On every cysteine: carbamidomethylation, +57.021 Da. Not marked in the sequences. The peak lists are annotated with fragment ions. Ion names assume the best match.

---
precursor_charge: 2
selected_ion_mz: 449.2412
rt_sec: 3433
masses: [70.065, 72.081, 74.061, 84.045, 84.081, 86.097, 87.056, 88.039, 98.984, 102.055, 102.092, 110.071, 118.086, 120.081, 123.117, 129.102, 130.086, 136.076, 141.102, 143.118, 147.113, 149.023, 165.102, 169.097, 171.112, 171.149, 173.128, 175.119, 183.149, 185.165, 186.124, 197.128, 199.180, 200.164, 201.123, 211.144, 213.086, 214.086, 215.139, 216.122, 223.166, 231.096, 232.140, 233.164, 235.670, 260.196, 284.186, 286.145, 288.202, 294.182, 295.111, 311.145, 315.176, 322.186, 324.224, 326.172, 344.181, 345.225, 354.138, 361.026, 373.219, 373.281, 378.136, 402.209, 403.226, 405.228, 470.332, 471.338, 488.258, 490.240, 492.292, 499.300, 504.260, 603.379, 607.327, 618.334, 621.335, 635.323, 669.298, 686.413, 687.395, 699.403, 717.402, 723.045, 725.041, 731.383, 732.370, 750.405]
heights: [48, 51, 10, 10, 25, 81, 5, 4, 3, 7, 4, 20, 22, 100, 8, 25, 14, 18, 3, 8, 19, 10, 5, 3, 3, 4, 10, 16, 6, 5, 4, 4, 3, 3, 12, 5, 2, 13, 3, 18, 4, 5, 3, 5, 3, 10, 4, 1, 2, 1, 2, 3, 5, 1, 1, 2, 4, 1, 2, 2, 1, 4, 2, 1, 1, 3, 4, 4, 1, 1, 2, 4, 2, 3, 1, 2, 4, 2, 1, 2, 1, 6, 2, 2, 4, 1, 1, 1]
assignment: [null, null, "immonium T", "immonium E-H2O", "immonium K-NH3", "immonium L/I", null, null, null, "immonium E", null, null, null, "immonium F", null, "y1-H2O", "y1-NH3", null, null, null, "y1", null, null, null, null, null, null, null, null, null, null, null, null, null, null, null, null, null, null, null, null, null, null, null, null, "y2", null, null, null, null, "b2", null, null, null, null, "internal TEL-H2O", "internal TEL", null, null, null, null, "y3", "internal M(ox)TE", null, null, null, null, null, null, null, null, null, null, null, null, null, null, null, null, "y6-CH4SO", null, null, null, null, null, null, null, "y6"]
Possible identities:
  FM(ox)TELLK - very strong
Mods: oxidation on M2
Theoretical neutral mass: 896.4677 Da
Share of listed intensity explained: 43%
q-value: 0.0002
Protein: Erythrocyte membrane protein, putative (A0A5K4F7L8)
Position in protein: 335-341
Protein's organism: Schistosoma mansoni
Observed mass: 896.468 Da
Order not fixed by the main ion series: T3-E4

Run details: The sample originates from Schistosoma mansoni. Sample details: material: male head; time: adult, 45 days after mouse infection; sex: male. The proteins were cleaved with trypsin.